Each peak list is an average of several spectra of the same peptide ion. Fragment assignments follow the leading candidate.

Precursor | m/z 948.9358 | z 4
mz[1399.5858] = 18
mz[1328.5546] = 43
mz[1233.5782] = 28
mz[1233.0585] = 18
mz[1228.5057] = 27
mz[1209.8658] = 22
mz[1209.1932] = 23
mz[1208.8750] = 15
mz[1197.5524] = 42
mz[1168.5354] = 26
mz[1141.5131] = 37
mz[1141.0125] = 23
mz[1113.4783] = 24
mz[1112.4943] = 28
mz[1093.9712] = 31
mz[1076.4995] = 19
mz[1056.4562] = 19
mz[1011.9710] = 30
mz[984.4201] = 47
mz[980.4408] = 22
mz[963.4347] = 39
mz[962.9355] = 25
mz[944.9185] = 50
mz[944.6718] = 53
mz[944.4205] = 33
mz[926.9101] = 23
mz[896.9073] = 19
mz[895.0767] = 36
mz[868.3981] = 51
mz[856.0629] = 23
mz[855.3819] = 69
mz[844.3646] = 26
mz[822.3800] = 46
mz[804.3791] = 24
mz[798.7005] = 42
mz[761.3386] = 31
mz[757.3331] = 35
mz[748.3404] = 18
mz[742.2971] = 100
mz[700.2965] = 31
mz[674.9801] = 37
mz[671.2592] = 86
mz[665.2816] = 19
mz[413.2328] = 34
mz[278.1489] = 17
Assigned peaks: 278.1489 -> y2 +MK, 671.2592 -> y5 +DDY, 742.2971 -> y6 +A, 855.3819 -> y7 +L, 984.4201 -> y8 +E, 1112.4943 -> y9 +Q, 1328.5546 -> y11 +TD, 1399.5858 -> y12 +A, 700.2965 -> y12^2+, 413.2328 -> b4, 804.3791 -> b16^2+, 868.3981 -> b17^2+ +Q, 896.9073 -> b18^2+ +G, 1011.9710 -> b20^2+ +MV, 1076.4995 -> b21^2+ +E, 1141.0125 -> b22^2+ +E, 1197.5524 -> b23^2+ +L, 1233.0585 -> b24^2+ +A, 748.3404 -> y13-NH3^2+, 926.9101 -> y16-NH3^2+, 1141.5131 -> y20-NH3^2+, 944.4205 -> p-H2O^4+, 944.6718 -> p-NH3^4+, 944.9185 -> p-NH3^4+ 13C, 1233.5782 -> b24^2+ 13C
Call: AVLETAAQAHGEDNSIQGMVEELATDQELADDYMK
Certainty: 0.90
Modified residues: none | Elemental formula: C158H250N42O62S2 | Cleavages seen: 15 of 34 | Order taken from the database: A1-E4, T5-I16, M19-V20, T25-D26, D31-Y33, M34-K35

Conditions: The sample was sourced from Zea mays. Note that fragmentation was by CID.